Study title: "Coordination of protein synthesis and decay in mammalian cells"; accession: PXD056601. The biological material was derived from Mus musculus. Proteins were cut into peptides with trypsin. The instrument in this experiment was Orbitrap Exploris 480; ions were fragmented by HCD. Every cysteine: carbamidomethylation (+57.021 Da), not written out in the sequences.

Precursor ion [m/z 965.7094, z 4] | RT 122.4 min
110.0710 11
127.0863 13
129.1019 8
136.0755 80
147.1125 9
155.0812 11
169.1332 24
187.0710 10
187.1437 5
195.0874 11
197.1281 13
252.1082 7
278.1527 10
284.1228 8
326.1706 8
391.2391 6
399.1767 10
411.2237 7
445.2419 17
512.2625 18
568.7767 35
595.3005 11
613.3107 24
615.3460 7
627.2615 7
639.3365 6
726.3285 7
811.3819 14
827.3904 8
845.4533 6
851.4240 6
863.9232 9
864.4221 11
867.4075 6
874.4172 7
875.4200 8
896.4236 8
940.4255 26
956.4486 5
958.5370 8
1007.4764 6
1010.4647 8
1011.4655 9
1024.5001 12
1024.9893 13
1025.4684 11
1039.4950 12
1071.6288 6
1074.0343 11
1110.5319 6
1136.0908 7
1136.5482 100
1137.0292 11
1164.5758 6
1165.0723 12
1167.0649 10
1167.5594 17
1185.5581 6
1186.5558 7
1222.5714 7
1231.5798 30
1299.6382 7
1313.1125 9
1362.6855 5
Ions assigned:
110.0710,Imm-H
127.0863,int(GP-28)
129.1019,y1-18
136.0755,Imm-Y
147.1125,y1
155.0812,int(GP)
169.1332,int(VP-28)
187.0710,int(AD)
195.0874,b2
197.1281,int(VP)
252.1082,b3
284.1228,int(PAD)
326.1706,int(PDI)
399.1767,b4
411.2237,y3
512.2625,b5
568.7767,y10(2+)
595.3005,b6-18
613.3107,b6
627.2615,int(PVEGDE)
639.3365,y5
811.3819,y7
896.4236,b9
940.4255,y8
1010.4647,b11
1011.4655,b11 isotope
1024.5001,b20(2+)
1039.4950,y9
1074.0343,b21(2+)
1136.5482,y10
1167.0649,b23(2+)
1167.5594,b23(2+) isotope
1231.5798,b24(2+)
1313.1125,b25(2+)
Suggested sequence: GHGFITPADGGPDIFLHISDVEGEYVPVEGDEVTYK
Assignment confidence: 0.99
Chemical formula: C175H255N41O58; Calculated mass: 3858.8265 Da; Precursor mass error: -4.7 ppm; Cleavages seen: 19 of 35; Measured neutral mass: 3858.808 Da
Further peaks fit a co-eluting peptide: TIEECEVILMVGLPGSGK [z=2] - y5 445.2419, y7 615.3460, y9 845.4533, y10 958.5370, y11 1071.6288